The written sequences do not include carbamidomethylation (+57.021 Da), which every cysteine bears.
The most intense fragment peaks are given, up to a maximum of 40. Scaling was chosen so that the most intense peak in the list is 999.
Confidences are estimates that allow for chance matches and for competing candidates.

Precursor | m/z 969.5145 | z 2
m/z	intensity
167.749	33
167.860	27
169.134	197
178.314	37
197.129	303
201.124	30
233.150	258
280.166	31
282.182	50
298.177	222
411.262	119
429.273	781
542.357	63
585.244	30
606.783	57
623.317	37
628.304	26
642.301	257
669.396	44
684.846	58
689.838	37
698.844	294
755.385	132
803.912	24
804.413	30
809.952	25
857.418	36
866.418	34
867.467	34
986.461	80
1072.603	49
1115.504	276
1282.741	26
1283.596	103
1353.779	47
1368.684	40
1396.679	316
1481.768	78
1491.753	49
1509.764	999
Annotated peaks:
169.134  internal PV-CO
197.129  internal PV
201.124  internal VT
233.150  y2
280.166  internal PVT-H2O
282.182  internal PAL
298.177  internal PVT
411.262  y4-H2O
429.273  y4
542.357  y5
606.783  b10^2
623.317  b5
642.301  b11^2
689.838  b12-H2O^2
698.844  b12^2
755.385  b13^2
803.912  b14^2
804.413  b14^2 isotope
857.418  b7
986.461  b8
1115.504  b9
1283.596  b11
1368.684  a12
1396.679  b12
1481.768  a13
1491.753  b13-H2O
1509.764  b13
Match: KVEHESFEEPALIPVTL
ID confidence: firm, 99%
Elemental formula: C89H140N20O28 | Precursor mass error: -0.1 ppm | Intensity explained: 91% | Bond coverage: 10 of 16 | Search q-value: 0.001 | Protein: Nectin-2 (NECTIN2, Q92692) | Residues: 239-255 | Taxon: Homo sapiens

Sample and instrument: Material from Homo sapiens was analysed. Peptides were generated by digestion with chymotrypsin. Fragmentation = HCD.